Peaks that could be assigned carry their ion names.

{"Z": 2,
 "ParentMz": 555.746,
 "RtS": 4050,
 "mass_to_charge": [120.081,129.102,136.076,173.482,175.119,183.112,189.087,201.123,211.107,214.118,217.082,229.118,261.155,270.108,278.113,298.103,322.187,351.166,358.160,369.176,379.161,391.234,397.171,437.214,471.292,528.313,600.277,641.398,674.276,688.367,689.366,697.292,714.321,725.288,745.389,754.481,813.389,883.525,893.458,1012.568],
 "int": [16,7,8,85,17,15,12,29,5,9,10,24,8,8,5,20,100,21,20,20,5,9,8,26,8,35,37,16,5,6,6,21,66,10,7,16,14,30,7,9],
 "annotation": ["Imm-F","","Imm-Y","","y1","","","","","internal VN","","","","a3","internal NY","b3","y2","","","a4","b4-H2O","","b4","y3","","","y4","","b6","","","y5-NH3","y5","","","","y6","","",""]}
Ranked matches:
1. [Gln->pyro-Glu]-QGEVNYDFR | firm, 99%
Mods: cyclisation to pyroglutamate on the N-terminus
Formula: C49H67N13O17
Theoretical neutral mass: 1109.4778 Da
Backbone bonds with an ion: 6 of 8
Measured neutral mass: 1109.477 Da
Probably co-isolated: VEEILGPINK/2 at m/z 556.32, with 229.12 (b2) | 261.16 (y2) | 358.16 (b3) | 471.29 (y4) | 528.31 (y5) | 641.40 (y6) | 754.48 (y7) | 883.53 (y8) | 1012.57 (y9)

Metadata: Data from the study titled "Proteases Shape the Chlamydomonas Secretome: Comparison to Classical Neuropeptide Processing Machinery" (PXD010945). Organism of origin: Chlamydomonas reinhardtii. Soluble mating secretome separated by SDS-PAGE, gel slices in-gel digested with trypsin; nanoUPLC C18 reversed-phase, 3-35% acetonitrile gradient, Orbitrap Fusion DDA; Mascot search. The sample: material: soluble secretome of mating gametes; extract: SDS-PAGE gel slice, tryptic digest. The proteins had been digested by trypsin. The peptide ions were fragmented by HCD; the mass spectrometer was Orbitrap Fusion.